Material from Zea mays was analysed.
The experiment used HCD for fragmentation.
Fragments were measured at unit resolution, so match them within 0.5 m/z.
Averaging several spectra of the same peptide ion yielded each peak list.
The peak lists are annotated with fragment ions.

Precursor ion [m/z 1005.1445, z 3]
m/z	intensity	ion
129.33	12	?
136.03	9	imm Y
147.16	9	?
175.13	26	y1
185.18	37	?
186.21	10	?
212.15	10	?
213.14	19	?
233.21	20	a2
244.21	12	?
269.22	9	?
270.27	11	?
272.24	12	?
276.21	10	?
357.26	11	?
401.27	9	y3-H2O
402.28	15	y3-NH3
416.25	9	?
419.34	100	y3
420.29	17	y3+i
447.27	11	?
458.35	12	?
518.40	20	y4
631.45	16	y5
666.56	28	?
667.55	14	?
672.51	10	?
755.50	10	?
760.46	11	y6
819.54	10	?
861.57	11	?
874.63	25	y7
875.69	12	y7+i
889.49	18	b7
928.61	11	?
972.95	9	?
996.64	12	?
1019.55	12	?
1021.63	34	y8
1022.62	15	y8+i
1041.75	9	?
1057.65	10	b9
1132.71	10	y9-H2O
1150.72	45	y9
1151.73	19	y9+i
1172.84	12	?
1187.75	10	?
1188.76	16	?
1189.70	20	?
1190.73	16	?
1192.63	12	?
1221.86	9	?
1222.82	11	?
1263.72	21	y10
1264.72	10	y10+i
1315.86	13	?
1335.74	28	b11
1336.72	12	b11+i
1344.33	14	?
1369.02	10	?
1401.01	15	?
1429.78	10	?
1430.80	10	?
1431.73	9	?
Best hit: IFQTDFHPAYDPNGM(+15.99)IEFNELVPFR
Estimated probability: 0.99
Modified residues: oxidation on M15 | Chemical formula: C140H197N33O40S | Bonds covered: 12 of 24 | Stretches of unproven order: I1-H7, P8-A9, Y10-D11, P12-M15, P23-F24